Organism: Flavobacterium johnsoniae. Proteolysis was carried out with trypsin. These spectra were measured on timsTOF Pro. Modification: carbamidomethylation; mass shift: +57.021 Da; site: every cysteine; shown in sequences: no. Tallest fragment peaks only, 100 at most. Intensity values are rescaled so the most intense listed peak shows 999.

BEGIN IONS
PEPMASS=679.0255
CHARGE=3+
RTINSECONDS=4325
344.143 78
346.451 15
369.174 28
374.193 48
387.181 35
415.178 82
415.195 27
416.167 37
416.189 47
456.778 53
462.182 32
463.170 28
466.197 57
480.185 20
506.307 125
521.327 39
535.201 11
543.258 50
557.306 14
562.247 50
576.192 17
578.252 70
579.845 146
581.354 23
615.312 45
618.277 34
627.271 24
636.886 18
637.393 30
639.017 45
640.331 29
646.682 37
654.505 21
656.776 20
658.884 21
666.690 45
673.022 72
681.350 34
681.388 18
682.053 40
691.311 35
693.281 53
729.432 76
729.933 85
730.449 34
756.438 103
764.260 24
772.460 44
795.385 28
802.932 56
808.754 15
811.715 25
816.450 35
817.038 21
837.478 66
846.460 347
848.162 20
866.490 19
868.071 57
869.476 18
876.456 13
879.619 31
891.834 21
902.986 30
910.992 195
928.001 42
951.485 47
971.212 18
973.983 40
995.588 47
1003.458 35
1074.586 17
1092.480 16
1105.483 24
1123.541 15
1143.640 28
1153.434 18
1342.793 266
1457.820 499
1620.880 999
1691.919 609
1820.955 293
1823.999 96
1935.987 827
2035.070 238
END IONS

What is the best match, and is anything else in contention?
- VDEAYDAIFVRPVNALSR	99%

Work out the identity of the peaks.
y7: 756.438
y8++: 456.778
y9++: 506.307
y10++: 579.845
y12: 1342.793
y13: 1457.820
y14: 1620.880
y15: 1691.919
y15++: 846.460
y16: 1820.955
y16++: 910.992
y17: 1935.987
b3: 344.143
b4: 415.178
b5: 578.252
b6: 693.281
b10: 1123.541
b11++: 640.331
parent-H2O+++: 673.022
parent: 2035.070

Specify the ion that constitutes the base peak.
m/z 1620.880 is labelled y14, which refers to the last 14 residues (YDAIFVRPVNALSR), charge 1+.

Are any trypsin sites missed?
Zero missed sites.

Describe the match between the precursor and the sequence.
By calculation the m/z is 679.0251, which means an error of +0.6 ppm.

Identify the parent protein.
NADH dehydrogenase subunit L (SAMN05444388_101715, A0A1M5H5Y3), residues 552 to 569.